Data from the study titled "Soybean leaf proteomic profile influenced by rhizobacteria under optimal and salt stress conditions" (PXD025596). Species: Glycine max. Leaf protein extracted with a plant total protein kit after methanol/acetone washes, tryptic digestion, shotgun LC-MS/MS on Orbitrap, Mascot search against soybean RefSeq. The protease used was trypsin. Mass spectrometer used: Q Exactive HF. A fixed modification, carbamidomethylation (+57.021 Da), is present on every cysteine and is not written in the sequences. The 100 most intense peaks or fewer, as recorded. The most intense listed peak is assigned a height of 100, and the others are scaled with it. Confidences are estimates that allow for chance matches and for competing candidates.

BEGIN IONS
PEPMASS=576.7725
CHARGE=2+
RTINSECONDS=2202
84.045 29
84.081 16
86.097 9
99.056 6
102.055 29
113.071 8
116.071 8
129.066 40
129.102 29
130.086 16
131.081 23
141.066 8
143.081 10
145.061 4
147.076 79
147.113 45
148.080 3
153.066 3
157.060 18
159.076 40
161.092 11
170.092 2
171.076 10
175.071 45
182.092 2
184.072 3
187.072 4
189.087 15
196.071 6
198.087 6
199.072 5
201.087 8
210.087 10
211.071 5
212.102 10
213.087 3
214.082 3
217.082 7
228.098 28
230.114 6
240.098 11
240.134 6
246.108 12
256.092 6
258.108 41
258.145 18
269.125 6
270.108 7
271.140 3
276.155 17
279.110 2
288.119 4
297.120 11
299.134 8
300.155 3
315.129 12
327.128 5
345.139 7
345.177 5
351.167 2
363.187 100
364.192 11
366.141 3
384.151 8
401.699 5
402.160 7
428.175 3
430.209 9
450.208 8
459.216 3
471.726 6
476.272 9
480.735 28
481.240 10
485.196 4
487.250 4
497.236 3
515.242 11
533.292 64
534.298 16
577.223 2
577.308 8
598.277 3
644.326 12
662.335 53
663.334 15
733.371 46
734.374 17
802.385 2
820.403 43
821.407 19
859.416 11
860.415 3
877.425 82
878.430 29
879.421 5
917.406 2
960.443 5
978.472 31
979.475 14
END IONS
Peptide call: SSTGSAEGISEK (confident, 99%)
PTMs: none
Elemental formula: C45H77N13O22
Monoisotopic mass: 1151.5306 Da
Explained intensity: 82%
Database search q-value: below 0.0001
Organism: Glycine max
Marked peaks:
147.113 y(1) +K
276.155 y(2) +E
363.187 y(3) +S
476.272 y(4) +I
533.292 y(5) +G
662.335 y(6) +E
733.371 y(7) +A
820.403 y(8) +S
877.425 y(9) +G
978.472 y(10) +T
175.071 b(2) +SS
129.102 y(1)-18
130.086 y(1)-17
258.145 y(2)-18
345.177 y(3)-18
644.326 y(6)-18
401.699 y(8)-18^2
859.416 y(9)-18
430.209 y(9)-18^2
480.735 y(10)-18^2
157.060 b(2)-18
258.108 b(3)-18
315.129 b(4)-18
402.160 b(5)-18
147.076 a(2)
131.081 internal-TG-28
141.066 internal-TG-18
145.061 internal-GS
159.076 internal-TG
161.092 internal-ST-28
171.076 internal-ST-18
187.072 internal-EG
189.087 internal-ST
199.072 internal-SE-18
201.087 internal-AE
217.082 internal-SE
228.098 internal-STG-18
246.108 internal-STG
270.108 internal-SAE-18
288.119 internal-SAE
300.155 internal-EGI
345.139 internal-GSAE
84.045 imm. E-18
84.081 imm. K-17
86.097 imm. L/I
102.055 imm. E
148.080 a(2) iso1
364.192 y(3) iso1
481.240 y(10)-18^2 iso1
534.298 y(5) iso1
663.334 y(6) iso1
734.374 y(7) iso1
821.407 y(8) iso1
860.415 y(9)-18 iso1
878.430 y(9) iso1
979.475 y(10) iso1